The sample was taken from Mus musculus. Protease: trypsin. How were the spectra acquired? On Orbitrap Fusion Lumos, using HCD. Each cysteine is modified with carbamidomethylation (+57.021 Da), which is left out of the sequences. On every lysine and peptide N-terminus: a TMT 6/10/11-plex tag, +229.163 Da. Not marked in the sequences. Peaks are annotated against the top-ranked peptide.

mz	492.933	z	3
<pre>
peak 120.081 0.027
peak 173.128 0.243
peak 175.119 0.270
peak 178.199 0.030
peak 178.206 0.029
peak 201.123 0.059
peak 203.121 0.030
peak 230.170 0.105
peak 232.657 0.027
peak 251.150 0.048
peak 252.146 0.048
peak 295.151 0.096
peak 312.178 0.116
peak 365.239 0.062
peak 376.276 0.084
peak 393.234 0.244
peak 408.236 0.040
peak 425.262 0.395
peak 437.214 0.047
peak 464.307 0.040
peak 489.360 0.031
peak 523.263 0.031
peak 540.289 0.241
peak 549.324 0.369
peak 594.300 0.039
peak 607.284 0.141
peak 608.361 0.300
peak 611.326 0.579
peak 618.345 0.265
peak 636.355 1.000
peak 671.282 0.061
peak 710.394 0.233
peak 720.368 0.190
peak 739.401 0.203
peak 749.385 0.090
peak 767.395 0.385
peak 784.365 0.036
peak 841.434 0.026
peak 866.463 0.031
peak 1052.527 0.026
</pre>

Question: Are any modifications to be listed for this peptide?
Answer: No, none to report.

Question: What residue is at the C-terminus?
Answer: That is arginine (R).

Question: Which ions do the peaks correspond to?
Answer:
175.119,y1
230.170,tag ion
251.150,int IH
295.151,y2-NH3
312.178,y2
365.239,a1
393.234,b1
408.236,y3-NH3
425.262,y3
437.214,int ADIH
464.307,a2
523.263,y4-NH3
540.289,y4
549.324,b3
594.300,y5-NH3
608.361,a4
611.326,y5
618.345,b4-H2O
636.355,b4
710.394,y6
739.401,a5
749.385,b5-H2O
767.395,b5
841.434,y7
866.463,b6
1052.527,b8

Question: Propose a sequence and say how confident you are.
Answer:
1. YVGSMVADIHR (confidence 99%)

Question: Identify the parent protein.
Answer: Fructose-1,6-bisphosphatase 1 (Fbp1, Q9QXD6), residues 245 to 255.

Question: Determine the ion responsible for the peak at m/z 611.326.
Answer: The peak at m/z 611.326 belongs to y5, i.e. the last 5 residues (ADIHR), charge 1+.